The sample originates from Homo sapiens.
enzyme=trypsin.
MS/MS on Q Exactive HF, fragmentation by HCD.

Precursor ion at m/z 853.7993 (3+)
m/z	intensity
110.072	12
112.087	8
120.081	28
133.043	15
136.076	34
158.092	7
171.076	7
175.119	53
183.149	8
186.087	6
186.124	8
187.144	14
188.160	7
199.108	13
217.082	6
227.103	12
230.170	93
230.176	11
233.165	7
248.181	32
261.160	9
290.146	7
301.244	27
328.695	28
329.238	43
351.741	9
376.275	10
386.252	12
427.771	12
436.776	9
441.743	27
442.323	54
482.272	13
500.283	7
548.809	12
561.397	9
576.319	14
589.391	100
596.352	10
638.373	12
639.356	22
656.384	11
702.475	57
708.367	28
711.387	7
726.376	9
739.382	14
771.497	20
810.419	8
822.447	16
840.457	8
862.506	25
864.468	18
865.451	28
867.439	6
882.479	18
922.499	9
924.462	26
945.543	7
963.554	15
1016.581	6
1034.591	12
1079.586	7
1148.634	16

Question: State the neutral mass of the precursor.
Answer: Subtract 1.00728 from the m/z and multiply the result by 3: 2558.376 Da.

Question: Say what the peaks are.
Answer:
175.119	y1
290.146	y2
656.384	y5
328.695	y5 2+
882.479	y7
441.743	y7 2+
548.809	y9 2+
329.238	b1
442.323	b2
589.391	b3
702.475	b4
862.506	b5
963.554	b6
1034.591	b7
1148.634	b8
158.092	y1-NH3
638.373	y5-H2O
639.356	y5-NH3
864.468	y7-H2O
865.451	y7-NH3
1079.586	y9-NH3
945.543	b6-H2O
1016.581	b7-H2O
301.244	a1
561.397	a3
186.087	int(AN)
199.108	int(PE-CO)
217.082	int(TD)
227.103	int(PE)
233.165	int(LF-CO)
261.160	int(LF)
482.272	int(PLRD)
708.367	int(PEPLRD)
112.087	R-NH3 immonium
120.081	F immonium
133.043	C(cam) immonium
230.170	intact tag

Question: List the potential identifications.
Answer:
- [TMT6plex]-VLFIC[Carbamidomethyl]TANVTDTIPEPLRDR (prob. 99%)